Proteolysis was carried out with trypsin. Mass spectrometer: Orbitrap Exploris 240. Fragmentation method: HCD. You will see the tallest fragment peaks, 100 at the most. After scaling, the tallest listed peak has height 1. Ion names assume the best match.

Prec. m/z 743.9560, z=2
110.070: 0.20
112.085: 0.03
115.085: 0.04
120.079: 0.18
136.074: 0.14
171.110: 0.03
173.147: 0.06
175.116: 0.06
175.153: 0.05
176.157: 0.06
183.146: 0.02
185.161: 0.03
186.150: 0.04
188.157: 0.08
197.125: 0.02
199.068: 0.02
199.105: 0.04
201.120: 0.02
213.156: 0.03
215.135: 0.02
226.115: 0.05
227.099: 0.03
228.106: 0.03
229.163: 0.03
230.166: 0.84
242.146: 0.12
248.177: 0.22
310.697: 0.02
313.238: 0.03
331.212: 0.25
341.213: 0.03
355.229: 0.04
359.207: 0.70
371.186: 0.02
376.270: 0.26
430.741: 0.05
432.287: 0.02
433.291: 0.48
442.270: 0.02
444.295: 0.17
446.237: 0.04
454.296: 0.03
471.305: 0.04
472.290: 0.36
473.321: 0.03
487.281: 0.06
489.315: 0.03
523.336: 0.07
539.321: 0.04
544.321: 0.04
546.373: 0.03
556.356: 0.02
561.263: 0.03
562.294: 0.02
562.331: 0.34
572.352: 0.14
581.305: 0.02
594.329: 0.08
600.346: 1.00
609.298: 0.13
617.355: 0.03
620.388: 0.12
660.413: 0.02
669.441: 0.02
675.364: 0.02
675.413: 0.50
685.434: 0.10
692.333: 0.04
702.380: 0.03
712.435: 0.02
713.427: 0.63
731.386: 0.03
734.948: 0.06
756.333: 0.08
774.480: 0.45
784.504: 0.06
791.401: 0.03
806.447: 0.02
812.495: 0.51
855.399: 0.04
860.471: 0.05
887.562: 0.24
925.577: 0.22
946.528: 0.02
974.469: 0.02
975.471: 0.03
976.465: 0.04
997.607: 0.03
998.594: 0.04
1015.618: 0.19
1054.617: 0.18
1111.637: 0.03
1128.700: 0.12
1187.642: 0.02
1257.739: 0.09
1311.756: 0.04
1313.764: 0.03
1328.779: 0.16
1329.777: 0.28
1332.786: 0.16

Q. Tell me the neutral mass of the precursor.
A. Neutral mass: 1485.897 Da; formula: (m/z − 1.00728) × 2.

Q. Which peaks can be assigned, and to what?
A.
376.270 → y1 +K(tmt)
433.291 → y2 +G
562.331 → y3 +E
675.413 → y4 +L
774.480 → y5 +V
887.562 → y6 +I
1015.618 → y7 +Q
1128.700 → y8 +I
359.207 → b1 +(tmt)-E
472.290 → b2 +I
600.346 → b3 +Q
713.427 → b4 +I
812.495 → b5 +V
925.577 → b6 +L
1054.617 → b7 +E
1111.637 → b8 +G
544.321 → y3-H2O
997.607 → y7-H2O
998.594 → y7-NH3
331.212 → a1
444.295 → a2
572.352 → a3
685.434 → a4
784.504 → a5
734.948 → prec-H2O^2
185.161 → internal-IV-CO
213.156 → internal-IV
242.146 → internal-IQ
341.213 → internal-QIV
355.229 → internal-IQI
454.296 → internal-IQIV
230.166 → tag ion

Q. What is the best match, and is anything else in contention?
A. (tmt)-EIQIVLEGK(tmt)
Confidence: secure, 99%

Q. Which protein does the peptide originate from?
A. ATP-dependent zinc metalloprotease YME1L1 (Yme1l1, O88967), residues 702 to 710.